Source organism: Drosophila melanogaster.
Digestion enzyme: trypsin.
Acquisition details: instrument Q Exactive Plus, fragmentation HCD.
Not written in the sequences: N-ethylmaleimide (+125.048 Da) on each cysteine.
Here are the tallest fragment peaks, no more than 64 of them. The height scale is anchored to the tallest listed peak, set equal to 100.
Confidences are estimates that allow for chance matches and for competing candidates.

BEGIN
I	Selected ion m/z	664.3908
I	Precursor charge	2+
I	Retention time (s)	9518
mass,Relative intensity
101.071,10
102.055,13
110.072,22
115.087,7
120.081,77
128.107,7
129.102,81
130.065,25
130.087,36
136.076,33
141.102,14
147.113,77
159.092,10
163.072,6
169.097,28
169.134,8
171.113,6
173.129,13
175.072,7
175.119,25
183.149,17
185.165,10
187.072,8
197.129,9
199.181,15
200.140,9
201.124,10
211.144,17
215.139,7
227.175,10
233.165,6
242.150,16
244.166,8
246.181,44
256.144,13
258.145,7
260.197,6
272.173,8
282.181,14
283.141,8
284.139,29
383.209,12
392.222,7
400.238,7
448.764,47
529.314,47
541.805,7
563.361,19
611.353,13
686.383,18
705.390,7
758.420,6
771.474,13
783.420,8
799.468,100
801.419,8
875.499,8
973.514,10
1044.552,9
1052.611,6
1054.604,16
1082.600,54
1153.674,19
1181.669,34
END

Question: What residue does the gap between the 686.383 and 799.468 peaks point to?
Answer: The residue mass of leucine or isoleucine (L/I) is 113.084, which matches the gap of 113.085.

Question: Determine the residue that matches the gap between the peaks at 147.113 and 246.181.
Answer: A gap of 99.068 fits valine (V), residue mass 99.068.

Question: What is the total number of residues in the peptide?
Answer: The peptide has 11 residues.

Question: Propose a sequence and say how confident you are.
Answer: SDRTILLPWVK [99%]

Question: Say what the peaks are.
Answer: y1-H2O 129.102, y1-NH3 130.087, y1 147.113, Imm-W 159.092, a2 175.072, int(LP-CO) 183.149, int(TI-H2O) 197.129, int(IL-CO) 199.181, int(LP) 211.144, int(TI) 215.139, int(IL) 227.175, y2 246.181, int(PW-CO) 256.144, int(PW) 284.139, int(PWV) 383.209, b7²⁺ 400.238, b8²⁺ 448.764, y4 529.314, b9²⁺ 541.805, y9²⁺ 563.361, b6 686.383, a7 771.474, b7 799.468, a9 1054.604, b9 1082.600, a10 1153.674, b10 1181.669

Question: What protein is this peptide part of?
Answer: Eukaryotic translation initiation factor 3 subunit A (eIF3a, Q9VN25), residues 145 to 155.

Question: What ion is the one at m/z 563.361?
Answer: m/z 563.361: y9²⁺, the last 9 residues (RTILLPWVK), charge 2+.